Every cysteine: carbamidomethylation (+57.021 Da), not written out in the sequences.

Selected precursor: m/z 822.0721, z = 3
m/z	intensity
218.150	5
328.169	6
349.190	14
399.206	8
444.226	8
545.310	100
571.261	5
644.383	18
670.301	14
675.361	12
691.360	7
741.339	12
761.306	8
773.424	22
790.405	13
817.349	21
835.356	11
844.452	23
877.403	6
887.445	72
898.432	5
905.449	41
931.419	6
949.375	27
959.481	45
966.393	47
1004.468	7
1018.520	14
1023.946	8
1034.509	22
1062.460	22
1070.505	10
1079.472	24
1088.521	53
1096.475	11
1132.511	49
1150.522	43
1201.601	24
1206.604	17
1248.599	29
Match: FGDTAANTGMLALLEDAEVPVMAK - high, 99%
PTMs: none | Formula: C107H174N26O36S2 | Monoisotopic mass: 2463.2025 Da | Precursor error: -3.3 ppm | Explained intensity: 65% | Source protein: Mitochondrial carrier protein (PPAR00522_LOCUS7748, A0A7S0UTU9)
Identified fragments:
* 218.15 = y2+
* 349.19 = y3+
* 545.31 = y5+
* 644.38 = y6+
* 773.42 = y7+
* 844.45 = y8+
* 959.48 = y9+
* 1088.52 = y10+
* 1201.60 = y11+
* 835.36 = b9+
* 966.39 = b10+
* 1079.47 = b11+
* 1150.52 = b12+
* 1070.51 = y10-H2O+
* 761.31 = b8-NH3+
* 817.35 = b9-H2O+
* 949.38 = b10-NH3+
* 1062.46 = b11-NH3+
* 1132.51 = b12-H2O+
* 328.17 = internal PVM
* 399.21 = internal PVMA

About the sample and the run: The sample material stems from Polytomella sp. SAG 198.80. Recorded for this sample: strain: SAG 198.80; material: cells; medium: HAP medium with acetate (1 gC/L); time: exponential growth phase. Proteolysis: trypsin. The instrument was Q Exactive HF.